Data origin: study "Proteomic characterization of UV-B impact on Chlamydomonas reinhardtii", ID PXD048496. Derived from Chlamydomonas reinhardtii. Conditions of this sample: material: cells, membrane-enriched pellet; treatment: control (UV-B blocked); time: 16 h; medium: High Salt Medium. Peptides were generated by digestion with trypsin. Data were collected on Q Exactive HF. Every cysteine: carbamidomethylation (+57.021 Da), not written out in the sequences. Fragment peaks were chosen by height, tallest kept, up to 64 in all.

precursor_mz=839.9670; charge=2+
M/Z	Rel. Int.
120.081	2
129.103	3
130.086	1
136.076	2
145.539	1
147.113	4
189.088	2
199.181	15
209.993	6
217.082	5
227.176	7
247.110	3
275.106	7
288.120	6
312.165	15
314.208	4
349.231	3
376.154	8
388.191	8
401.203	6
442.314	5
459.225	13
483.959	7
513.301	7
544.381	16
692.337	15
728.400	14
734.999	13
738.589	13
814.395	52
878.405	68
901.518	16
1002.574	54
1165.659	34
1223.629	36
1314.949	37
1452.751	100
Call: LISEAYTEIDKAVVK - 99%
PTMs: none
Calculated monoisotopic mass: 1677.9189 Da
Precursor error: +0.3 ppm
Source protein: Uncharacterized protein (CHLRE_12g494750v5, A8JDN4)
Residues the ladder does not order: E4-A5, T7-D10, K11-V14
What each peak is: 1452.751 = y13 | 1002.574 = y9 | 1165.659 = y10 | 544.381 = y5 | 199.181 = a2 | 227.176 = b2 | 401.203 = int. ISEA | 288.120 = int. SEA | 217.082 = int. SE | 314.208 = b3 | 147.113 = y1 | 129.103 = y1-H2O | 136.076 = Y immonium | 189.088 = int. SE-CO | 130.086 = y1-NH3